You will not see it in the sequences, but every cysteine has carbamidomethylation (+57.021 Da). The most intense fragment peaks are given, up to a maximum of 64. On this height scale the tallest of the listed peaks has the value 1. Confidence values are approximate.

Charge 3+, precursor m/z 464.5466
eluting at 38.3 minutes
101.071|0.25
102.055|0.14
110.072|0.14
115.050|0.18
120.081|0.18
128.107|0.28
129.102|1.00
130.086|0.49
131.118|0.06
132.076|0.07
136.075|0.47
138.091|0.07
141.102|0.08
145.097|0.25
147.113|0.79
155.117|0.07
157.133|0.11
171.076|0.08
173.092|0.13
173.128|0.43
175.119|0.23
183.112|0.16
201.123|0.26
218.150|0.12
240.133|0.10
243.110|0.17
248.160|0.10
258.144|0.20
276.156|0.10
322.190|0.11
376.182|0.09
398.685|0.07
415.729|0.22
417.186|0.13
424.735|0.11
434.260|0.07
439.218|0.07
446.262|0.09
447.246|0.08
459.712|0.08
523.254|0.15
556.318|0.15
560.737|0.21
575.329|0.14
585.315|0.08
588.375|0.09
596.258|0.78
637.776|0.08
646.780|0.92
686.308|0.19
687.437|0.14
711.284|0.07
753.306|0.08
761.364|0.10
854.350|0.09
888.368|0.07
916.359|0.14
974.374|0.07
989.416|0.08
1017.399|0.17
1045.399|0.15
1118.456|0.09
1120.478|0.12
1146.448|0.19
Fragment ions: 147.113 y1 +K, 276.156 y2 +E, 439.218 y3 +Y, 459.712 y6 2+ +RYC, 1120.478 y8 +SD, 560.737 y8 2+, 596.258 y9 2+ +A, 646.780 y10 2+ +T, 201.123 b2 +VT, 129.102 y1-H2O, 130.086 y1-NH3, 258.144 y2-H2O, 637.776 y10-H2O 2+, 183.112 b2-H2O, 173.128 a2, 145.097 int TA-CO, 173.092 int TA, 102.055 imm. E, 136.075 imm. Y
Candidates, best first:
1. VTASDRYCYEK - high
Mass error: -0.5 ppm | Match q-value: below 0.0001 | Protein match: Disintegrin and metalloproteinase domain-containing protein 22 (Adam22, Q9R1V6) | Location: 560-570 | Precursor neutral mass: 1390.618 Da | Stretches of unproven order: S4-D5, R6-C8

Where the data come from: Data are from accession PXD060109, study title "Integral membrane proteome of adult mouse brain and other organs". Source organism: Mus musculus. Recorded for this sample: genotype: wild type; material: forebrain; extract: integral membrane fraction (carbonate-extracted); time: adult. Digestion enzyme: trypsin.